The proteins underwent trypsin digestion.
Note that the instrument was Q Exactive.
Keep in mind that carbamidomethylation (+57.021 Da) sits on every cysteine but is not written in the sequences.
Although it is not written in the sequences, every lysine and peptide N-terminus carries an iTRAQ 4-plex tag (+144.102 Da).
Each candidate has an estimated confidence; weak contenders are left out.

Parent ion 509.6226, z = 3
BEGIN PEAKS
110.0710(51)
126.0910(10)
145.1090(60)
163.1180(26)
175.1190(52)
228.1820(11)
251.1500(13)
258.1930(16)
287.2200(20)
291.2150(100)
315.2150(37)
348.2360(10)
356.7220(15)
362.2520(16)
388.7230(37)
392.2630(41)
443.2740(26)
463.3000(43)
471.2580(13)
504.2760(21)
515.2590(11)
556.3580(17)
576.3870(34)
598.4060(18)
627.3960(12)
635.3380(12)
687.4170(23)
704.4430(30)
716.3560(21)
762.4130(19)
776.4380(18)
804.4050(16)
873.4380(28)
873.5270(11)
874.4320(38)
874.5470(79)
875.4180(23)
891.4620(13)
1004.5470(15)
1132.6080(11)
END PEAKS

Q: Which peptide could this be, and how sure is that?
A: LHQLDAEKER, probability 0.99

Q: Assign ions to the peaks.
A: {"110.0710": "imm(H)", "145.1090": "whole tag", "175.1190": "y1", "258.1930": "b1", "388.7230": "y5^2", "635.3380": "y9^2", "776.4380": "y5", "874.4320": "y6-NH3", "891.4620": "y6", "1004.5470": "y7", "1132.6080": "y8"}

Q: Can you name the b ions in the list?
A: b1.

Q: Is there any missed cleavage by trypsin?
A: No cut occurred after K8, so the count is 1.

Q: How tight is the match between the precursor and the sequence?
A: Calculated m/z: 509.6225; error: +0.2 ppm.